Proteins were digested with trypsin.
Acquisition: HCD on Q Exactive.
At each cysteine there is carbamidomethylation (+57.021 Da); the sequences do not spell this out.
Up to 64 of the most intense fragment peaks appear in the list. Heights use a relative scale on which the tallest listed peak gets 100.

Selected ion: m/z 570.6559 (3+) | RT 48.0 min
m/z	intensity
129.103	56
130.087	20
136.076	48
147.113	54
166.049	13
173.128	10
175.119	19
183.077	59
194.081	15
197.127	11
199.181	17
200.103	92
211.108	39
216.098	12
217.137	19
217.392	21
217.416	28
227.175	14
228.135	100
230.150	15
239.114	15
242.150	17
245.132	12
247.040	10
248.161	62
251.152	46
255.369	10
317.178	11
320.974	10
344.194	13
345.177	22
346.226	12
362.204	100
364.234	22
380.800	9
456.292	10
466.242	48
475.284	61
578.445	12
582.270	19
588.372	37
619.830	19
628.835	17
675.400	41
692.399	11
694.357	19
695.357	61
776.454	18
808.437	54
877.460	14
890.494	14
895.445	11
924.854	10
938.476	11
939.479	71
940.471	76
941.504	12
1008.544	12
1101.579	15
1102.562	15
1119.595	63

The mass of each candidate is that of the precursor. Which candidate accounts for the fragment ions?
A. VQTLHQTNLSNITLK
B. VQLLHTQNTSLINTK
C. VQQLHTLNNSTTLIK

B; VQLLHTQNTSLINTK. Per candidate, the matched b and y ions number 5 for A, 12 for B and 4 for C.

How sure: 99%
Annotated peaks: 129.10 -> y1-H2O; 130.09 -> y1-NH3; 147.11 -> y1; 199.18 -> internal LL-CO; 211.11 -> b2-NH3; 216.10 -> internal NT; 227.18 -> internal LL; 228.14 -> b2; 230.15 -> y2-H2O; 239.11 -> internal HT; 242.15 -> internal QL; 248.16 -> y2; 251.15 -> internal LH; 344.19 -> y3-H2O; 345.18 -> y3-NH3; 362.20 -> y3; 364.23 -> internal LLH; 475.28 -> y4; 588.37 -> y5; 619.83 -> y11-H2O²⁺; 628.84 -> y11²⁺; 675.40 -> y6; 692.40 -> b6; 776.45 -> y7; 890.49 -> y8; 1101.58 -> y10-H2O; 1102.56 -> y10-NH3; 1119.60 -> y10